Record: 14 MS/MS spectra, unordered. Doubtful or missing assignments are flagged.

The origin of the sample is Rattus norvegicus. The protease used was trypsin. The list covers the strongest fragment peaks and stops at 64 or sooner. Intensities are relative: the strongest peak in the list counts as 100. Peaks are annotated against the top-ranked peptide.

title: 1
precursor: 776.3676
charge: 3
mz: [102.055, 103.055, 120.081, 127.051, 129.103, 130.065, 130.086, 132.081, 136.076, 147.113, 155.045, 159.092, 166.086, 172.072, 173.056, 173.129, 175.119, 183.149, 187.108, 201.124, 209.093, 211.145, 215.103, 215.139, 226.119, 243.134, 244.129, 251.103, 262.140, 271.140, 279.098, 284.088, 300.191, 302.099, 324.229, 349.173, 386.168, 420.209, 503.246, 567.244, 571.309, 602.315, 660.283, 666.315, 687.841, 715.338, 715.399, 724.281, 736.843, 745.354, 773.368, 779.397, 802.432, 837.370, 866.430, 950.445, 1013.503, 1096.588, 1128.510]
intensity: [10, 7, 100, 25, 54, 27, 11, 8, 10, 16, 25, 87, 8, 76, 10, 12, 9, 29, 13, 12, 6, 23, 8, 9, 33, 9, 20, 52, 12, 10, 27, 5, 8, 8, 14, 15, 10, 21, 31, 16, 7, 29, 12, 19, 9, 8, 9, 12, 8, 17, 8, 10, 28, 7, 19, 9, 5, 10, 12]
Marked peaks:
120.081,Imm-F
129.103,y1-H2O
130.086,y1-NH3
147.113,y1
155.045,b2-NH3
159.092,Imm-W
166.086,y3-H2O 2+
172.072,b2
173.056,internal N[Deamidated]G
173.129,internal SI-CO
187.108,internal VD-CO
201.124,internal SI
215.103,internal VD
244.129,y2-H2O
262.140,y2
271.140,b3
300.191,internal SIV
349.173,y3
386.168,b4
420.209,y4
503.246,y5-CH4SO
567.244,y5
602.315,y6-CH4SO
666.315,y6
715.399,y7-CH4SO
779.397,y7
802.432,y8-CH4SO
866.430,y8
1128.510,b11
Match: GNVDVDKLN[Deamidated]GDWFSIVM[Oxidation]ASDK (probable, 90%)
Modified residues: deamidation on N9 and oxidation on M17; Share of listed intensity explained: 62%; Cleavages seen: 12 of 20; Measured neutral mass: 2326.081 Da; Residues whose order the peaks leave open: G1-N2, V5-D11, W12-F13

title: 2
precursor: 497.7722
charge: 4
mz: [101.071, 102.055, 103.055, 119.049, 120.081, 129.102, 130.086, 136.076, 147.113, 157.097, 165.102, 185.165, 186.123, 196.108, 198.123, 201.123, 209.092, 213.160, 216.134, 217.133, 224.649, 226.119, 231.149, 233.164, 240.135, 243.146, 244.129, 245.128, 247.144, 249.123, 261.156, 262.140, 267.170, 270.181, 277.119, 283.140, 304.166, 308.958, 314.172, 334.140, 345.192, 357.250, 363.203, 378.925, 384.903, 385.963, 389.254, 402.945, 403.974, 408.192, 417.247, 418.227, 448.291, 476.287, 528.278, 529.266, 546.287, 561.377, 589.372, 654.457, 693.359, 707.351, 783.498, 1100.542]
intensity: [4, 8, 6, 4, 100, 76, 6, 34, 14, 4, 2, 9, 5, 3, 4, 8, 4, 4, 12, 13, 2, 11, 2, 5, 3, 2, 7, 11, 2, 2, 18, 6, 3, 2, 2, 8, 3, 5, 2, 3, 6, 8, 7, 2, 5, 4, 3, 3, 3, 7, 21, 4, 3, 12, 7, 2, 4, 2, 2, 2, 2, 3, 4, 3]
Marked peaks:
120.081,Imm-F
129.102,y1-H2O
130.086,y1-NH3
136.076,Imm-Y
147.113,y1
157.097,internal GV
186.123,internal GK
198.123,b2-H2O
216.134,b2
217.133,internal PF-CO
243.146,y2-H2O
244.129,y2-NH3
245.128,internal PF
249.123,internal FQ[Deamidated]-CO
261.156,y2
277.119,internal FQ[Deamidated]
334.140,internal FQ[Deamidated]G
345.192,b3-H2O
363.203,b3
389.254,internal KFL
408.192,internal PFY
417.247,y4
448.291,a4
476.287,b4
529.266,y5-NH3
546.287,y5
561.377,a5
589.372,b5
693.359,y6
1100.542,y9
Match: SKFLINGKPFYFQ[Deamidated]GVNK (probable, 85%); alternatively SKFLINGKPFYFQGVN[Deamidated]K (unlikely, 10%)
Positional isomers that this scan does not fully resolve.
Modified residues: deamidation on Q13; Share of listed intensity explained: 72%; Cleavages seen: 10 of 16; Measured neutral mass: 1987.060 Da; Residues whose order the peaks leave open: S1-K2, N6-K8, P9-Y11, G14-V15

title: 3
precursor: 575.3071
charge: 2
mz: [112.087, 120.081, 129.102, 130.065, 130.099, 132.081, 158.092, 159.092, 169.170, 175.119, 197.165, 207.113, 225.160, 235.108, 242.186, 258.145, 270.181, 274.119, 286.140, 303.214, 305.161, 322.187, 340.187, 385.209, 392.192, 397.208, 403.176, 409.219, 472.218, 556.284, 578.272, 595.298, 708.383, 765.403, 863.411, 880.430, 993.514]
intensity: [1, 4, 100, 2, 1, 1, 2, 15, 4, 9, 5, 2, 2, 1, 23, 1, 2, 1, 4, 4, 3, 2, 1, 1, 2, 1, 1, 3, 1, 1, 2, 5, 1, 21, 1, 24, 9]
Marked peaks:
112.087,Imm-R-NH3
120.081,Imm-F
129.102,a1
158.092,y1-NH3
159.092,Imm-W
175.119,y1
207.113,internal SF-CO
235.108,internal SF
242.186,a2
270.181,b2
274.119,internal WS
286.140,internal LDG
305.161,y2-NH3
322.187,y2
385.209,b3
392.192,y3-NH3
409.219,y3
472.218,internal DGLW
578.272,y4-NH3
595.298,y4
708.383,y5
765.403,y6
863.411,y7-NH3
880.430,y7
993.514,y8
Match: [Carbamidomethyl]-VLDGLWSFR (probable, 90%)
Modified residues: carbamidomethylation on the N-terminus; Share of listed intensity explained: 91%; Cleavages seen: 8 of 8; Measured neutral mass: 1148.600 Da; Residues whose order the peaks leave open: none

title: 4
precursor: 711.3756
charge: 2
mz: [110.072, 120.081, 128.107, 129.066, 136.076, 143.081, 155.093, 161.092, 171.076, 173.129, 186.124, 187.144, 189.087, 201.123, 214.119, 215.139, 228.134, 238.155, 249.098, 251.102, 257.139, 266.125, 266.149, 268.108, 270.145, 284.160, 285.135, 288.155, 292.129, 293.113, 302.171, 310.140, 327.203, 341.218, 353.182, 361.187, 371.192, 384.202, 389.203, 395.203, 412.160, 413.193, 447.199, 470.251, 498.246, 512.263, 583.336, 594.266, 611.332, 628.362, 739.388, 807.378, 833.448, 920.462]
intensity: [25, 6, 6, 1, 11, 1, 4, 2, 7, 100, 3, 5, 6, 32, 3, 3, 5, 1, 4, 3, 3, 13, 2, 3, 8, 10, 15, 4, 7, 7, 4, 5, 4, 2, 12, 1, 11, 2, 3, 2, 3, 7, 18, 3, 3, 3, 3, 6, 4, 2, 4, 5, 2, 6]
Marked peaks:
110.072,Imm-H
120.081,Imm-F
136.076,Imm-Y
161.092,internal ST-CO
171.076,internal ST-H2O
173.129,a2
186.124,internal NV-CO
187.144,internal TI-CO
189.087,internal ST
201.123,b2
214.119,internal NV
215.139,internal TI
228.134,internal IN
257.139,internal FH-CO
266.125,internal HQ
270.145,b3-H2O
284.160,internal IST-H2O
285.135,internal FH
288.155,b3
292.129,y2-H2O
293.113,y2-NH3
302.171,internal IST
310.140,y2
327.203,internal INV
341.218,internal IIN
361.187,internal NVF
371.192,b4-H2O
384.202,internal VFH
389.203,b4
413.193,internal FHQ
447.199,y3
498.246,internal NVFH
512.263,internal VFHQ
594.266,y4
807.378,y6
920.462,y7
Match: SISTIINVFHQY (confident, 99%)
Modified residues: none; Share of listed intensity explained: 85%; Cleavages seen: 8 of 11; Measured neutral mass: 1420.737 Da; Peptide ends: one end was not made by the enzyme; Residues whose order the peaks leave open: S1-I2, N7-V8, Q11-Y12

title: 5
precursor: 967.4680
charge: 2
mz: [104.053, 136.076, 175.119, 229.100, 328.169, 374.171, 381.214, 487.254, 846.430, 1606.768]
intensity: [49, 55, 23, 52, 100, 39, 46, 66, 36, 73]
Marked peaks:
104.053,Imm-M
175.119,y1
229.100,b2
328.169,b3
381.214,internal PVPS
846.430,y7
1606.768,y14
Match: MPVPSSFNDITQEAELR (probable, 90%)
Modified residues: none; Share of listed intensity explained: 70%; Cleavages seen: 4 of 16; Measured neutral mass: 1932.921 Da; Peptide ends: one end was not made by the enzyme; Residues whose order the peaks leave open: M1-P2, P4-I10, T11-L16

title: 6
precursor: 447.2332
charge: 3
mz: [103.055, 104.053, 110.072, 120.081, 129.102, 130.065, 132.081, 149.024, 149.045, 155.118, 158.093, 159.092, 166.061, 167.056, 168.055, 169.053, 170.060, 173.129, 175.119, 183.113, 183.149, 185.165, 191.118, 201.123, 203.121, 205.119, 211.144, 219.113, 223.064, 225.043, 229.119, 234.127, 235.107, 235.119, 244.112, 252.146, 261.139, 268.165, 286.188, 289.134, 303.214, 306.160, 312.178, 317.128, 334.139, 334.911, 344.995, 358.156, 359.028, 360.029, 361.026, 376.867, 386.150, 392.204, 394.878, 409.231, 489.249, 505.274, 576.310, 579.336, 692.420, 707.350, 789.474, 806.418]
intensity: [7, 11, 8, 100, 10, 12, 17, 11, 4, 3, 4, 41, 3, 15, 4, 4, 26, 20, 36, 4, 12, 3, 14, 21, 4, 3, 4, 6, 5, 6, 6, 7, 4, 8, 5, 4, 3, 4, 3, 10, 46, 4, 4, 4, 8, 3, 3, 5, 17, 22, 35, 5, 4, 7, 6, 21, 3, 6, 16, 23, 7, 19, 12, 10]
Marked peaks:
104.053,Imm-M
120.081,Imm-F
158.093,y1-NH3
159.092,Imm-W
175.119,y1
286.188,y2-NH3
303.214,y2
306.160,a2
505.274,y4
576.310,y5
707.350,y6
806.418,y7
Match: WFSIVMASDKR (confident, 99%)
Modified residues: none; Share of listed intensity explained: 39%; Cleavages seen: 6 of 10; Measured neutral mass: 1338.678 Da; Peptide ends: one end was not made by the enzyme; Residues whose order the peaks leave open: W1-I4, S8-D9

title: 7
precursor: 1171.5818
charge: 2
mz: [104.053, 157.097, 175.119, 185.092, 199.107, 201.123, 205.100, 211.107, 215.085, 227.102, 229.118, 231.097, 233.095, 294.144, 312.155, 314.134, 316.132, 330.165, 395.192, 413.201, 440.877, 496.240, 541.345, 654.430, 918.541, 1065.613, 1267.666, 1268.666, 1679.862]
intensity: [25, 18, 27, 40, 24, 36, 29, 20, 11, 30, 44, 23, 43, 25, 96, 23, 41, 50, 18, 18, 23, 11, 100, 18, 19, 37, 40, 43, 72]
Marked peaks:
104.053,Imm-M
157.097,internal VG
175.119,y1
199.107,internal TP
201.123,a2
205.100,internal TM-CO
211.107,b2-H2O
215.085,internal TM-H2O
227.102,internal PE
229.118,b2
233.095,internal TM
312.155,b3-H2O
314.134,internal PES
330.165,b3
413.201,internal PESV
541.345,y5
654.430,y6
918.541,y8
1065.613,y9
1267.666,y11
1268.666,y11 iso1
1679.862,y15
Match: EVTMTTPESVSDFYTLPVGIR (probable, 90%)
Modified residues: none; Share of listed intensity explained: 82%; Cleavages seen: 9 of 20; Measured neutral mass: 2341.149 Da; Peptide ends: one end was not made by the enzyme; Residues whose order the peaks leave open: E1-V2, M4-T6, P7-V10, S11-D12, Y14-T15, P17-I20

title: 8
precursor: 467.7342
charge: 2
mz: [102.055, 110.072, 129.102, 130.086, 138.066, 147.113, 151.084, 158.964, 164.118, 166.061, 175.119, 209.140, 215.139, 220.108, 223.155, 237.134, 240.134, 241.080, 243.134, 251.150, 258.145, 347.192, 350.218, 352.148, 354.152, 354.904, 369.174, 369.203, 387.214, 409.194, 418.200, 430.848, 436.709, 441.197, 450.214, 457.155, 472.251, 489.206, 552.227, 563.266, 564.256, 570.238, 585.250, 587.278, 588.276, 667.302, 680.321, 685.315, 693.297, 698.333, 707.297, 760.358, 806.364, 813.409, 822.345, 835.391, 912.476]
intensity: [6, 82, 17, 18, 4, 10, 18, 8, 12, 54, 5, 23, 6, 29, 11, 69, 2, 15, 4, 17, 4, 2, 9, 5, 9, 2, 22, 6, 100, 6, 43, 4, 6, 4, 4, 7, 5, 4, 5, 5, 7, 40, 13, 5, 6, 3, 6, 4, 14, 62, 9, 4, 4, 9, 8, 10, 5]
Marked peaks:
102.055,Imm-E
110.072,Imm-H
129.102,y1-H2O
130.086,y1-NH3
147.113,y1
209.140,a2
215.139,internal LT
223.155,internal HL-CO
237.134,b2
251.150,internal HL
258.145,y2-H2O
347.192,y3
350.218,b3
352.148,internal LTD[Cation:Na]
409.194,y7-H2O 2+
418.200,y7 2+
489.206,internal HLTD[Cation:Na]
585.250,y5
588.276,b5
680.321,y6-H2O
698.333,y6
835.391,y7
Match: VHLTDAEK, carrying a sodium ion in place of a proton (+21.982 Da) at an undetermined site (probable, 90%)
Measured neutral mass: 933.454 Da

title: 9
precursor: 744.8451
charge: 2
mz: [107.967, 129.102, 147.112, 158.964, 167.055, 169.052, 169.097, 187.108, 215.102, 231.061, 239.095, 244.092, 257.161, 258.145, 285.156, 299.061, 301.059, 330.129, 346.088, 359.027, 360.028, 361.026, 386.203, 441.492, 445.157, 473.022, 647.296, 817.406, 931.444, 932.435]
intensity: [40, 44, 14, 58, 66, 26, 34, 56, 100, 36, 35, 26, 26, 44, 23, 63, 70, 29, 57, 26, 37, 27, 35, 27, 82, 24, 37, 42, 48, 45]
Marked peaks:
129.102,y1-H2O
147.112,y1
187.108,a2
215.102,b2
257.161,y2-H2O
258.145,y2-NH3
285.156,internal ING
330.129,b3
346.088,internal DDD
386.203,y3-H2O
445.157,b4
647.296,y5
817.406,y7
931.444,y8
Match: VDDDINGLNEEQK (confident, 99%)
Modified residues: none; Share of listed intensity explained: 50%; Cleavages seen: 7 of 12; Measured neutral mass: 1487.676 Da; Peptide ends: one end was not made by the enzyme; Residues whose order the peaks leave open: V1-D2, G7-L8, N9-Q12

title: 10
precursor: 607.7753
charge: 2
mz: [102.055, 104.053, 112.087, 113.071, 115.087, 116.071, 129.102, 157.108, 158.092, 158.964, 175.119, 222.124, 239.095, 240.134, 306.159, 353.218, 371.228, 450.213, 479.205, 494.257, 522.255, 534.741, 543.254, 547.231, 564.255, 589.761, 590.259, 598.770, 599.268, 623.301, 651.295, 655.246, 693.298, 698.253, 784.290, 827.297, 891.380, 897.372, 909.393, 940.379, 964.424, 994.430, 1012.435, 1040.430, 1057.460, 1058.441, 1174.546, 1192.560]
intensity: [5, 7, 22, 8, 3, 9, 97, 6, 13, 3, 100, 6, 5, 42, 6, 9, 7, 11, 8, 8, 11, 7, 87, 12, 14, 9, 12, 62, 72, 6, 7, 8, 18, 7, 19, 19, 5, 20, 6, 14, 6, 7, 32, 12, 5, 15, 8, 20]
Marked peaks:
102.055,a1
104.053,Imm-M
112.087,Imm-R-NH3
157.108,y1-H2O
158.092,y1-NH3
175.119,y1
240.134,b2-H2O
306.159,y2
353.218,b3-H2O
371.228,b3
450.213,y4
479.205,y8 2+
494.257,a4
522.255,b4
534.741,y9-NH3 2+
543.254,y9 2+
547.231,y5-NH3
564.255,y5
598.770,precursor-H2O 2+
599.268,precursor-NH3 2+
623.301,a5
651.295,b5
693.298,y6
827.297,y7-NH3
891.380,b8-H2O
909.393,b8
940.379,y8-NH3
1012.435,a9
1040.430,b9
Match: EKIEENGSMR with a sodium ion in place of a proton (+21.982 Da) (unlocalised) (probable, 90%)
Measured neutral mass: 1213.536 Da

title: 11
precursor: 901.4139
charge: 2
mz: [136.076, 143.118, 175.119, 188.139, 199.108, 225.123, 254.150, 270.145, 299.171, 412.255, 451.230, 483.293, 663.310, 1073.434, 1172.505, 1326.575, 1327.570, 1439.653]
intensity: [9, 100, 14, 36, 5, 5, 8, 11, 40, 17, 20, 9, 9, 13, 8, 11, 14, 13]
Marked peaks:
136.076,Imm-Y
143.118,a1
175.119,y1
299.171,b2
412.255,b3
451.230,y3
483.293,b4
663.310,y5
1073.434,y8
1172.505,y9
1326.575,y11-CH4SO
1327.570,y11-CH4SO iso1
1439.653,y12-CH4SO
Match: [Carbamidomethyl]-LQLAM[Oxidation]VC[Carbamidomethyl]YSPDFER (likely, 75%)
Measured neutral mass: 1800.813 Da

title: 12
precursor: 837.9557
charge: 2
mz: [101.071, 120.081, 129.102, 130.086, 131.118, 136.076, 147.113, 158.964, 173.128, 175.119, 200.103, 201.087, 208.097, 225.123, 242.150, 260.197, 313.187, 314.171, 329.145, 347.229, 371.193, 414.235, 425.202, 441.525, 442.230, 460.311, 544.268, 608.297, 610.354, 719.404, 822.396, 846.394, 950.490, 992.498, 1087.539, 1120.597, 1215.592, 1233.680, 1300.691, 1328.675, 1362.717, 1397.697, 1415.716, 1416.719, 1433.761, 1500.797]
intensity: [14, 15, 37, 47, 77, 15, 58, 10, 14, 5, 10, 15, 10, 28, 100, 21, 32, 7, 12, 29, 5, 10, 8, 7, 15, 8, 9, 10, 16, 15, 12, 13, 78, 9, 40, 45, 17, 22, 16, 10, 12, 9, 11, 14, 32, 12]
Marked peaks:
101.071,Imm-Q
129.102,y1-H2O
130.086,y1-NH3
147.113,y1
200.103,internal QA
201.087,internal AE
225.123,b2-NH3
242.150,b2
260.197,y2
313.187,b3
314.171,internal AEL
329.145,internal QAE
347.229,y3
371.193,internal AELG
414.235,a4
425.202,b4-NH3
442.230,b4
460.311,y4
950.490,y8
1087.539,b10
1120.597,y10
1215.592,b11
1233.680,y11
1300.691,a12
1328.675,b12
1362.717,y12
1397.697,b13-H2O
1415.716,b13
1416.719,b13 iso1
1433.761,y13
Match: LQAELGIPQDQISIK with a sodium ion in place of a proton (+21.982 Da); the site is not settled (probable, 90%)
Measured neutral mass: 1673.897 Da

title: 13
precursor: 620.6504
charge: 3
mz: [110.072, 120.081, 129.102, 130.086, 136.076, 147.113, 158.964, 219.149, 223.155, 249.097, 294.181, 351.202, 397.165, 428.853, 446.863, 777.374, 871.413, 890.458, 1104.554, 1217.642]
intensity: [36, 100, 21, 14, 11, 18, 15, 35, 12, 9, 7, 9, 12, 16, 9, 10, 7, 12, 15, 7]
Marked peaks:
110.072,Imm-H
120.081,Imm-F
129.102,y1-H2O
130.086,y1-NH3
147.113,y1
219.149,a2
294.181,y2
351.202,y3
397.165,internal MQH
777.374,y7
871.413,b7
890.458,y8
1104.554,y10
1217.642,y11
Match: VFMQHIDVLEN[Ammonia-loss]SLGFK (likely, 70%)
Measured neutral mass: 1858.929 Da

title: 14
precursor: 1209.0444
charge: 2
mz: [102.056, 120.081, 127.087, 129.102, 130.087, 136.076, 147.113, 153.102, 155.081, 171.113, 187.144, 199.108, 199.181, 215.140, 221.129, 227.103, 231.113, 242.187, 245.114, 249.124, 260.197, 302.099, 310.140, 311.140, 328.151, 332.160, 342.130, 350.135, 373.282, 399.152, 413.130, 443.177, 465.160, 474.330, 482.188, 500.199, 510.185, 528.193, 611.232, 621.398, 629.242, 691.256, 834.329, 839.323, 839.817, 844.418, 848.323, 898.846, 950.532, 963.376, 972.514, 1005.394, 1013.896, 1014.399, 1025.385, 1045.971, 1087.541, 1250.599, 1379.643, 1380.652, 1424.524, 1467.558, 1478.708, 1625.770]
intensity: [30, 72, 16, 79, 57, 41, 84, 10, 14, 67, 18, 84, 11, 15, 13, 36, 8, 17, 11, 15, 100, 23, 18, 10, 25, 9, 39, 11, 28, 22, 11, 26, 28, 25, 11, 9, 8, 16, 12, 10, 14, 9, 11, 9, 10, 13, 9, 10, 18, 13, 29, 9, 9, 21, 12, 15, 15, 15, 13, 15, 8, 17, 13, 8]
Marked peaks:
102.056,Imm-E
120.081,Imm-F
129.102,y1-H2O
130.087,y1-NH3
136.076,Imm-Y
147.113,y1
171.113,a2
187.144,internal TI-CO
199.108,b2
215.140,internal TI
221.129,internal TF-CO
227.103,internal PE
231.113,internal TF-H2O
242.187,y2-H2O
249.124,internal TF
260.197,y2
302.099,internal EDG
310.140,b3-H2O
311.140,internal YF
328.151,b3
342.130,internal PED
350.135,internal GEY
373.282,y3
399.152,internal PEDG
443.177,b4
465.160,internal DGEY
474.330,y4
482.188,b5-H2O
500.199,b5
528.193,internal PEDGE
611.232,b6-H2O
621.398,y5
629.242,b6
691.256,internal PEDGEY
950.532,y9
1087.541,y10
1250.599,y11
1379.643,y12
1380.652,y12 iso1
1467.558,b12
1478.708,y13
1625.770,y14
Match: TPEDGEYFVEYDGGNTFTILK with a sodium ion in place of a proton (+21.982 Da) (unlocalised) (probable, 90%)
Measured neutral mass: 2416.074 Da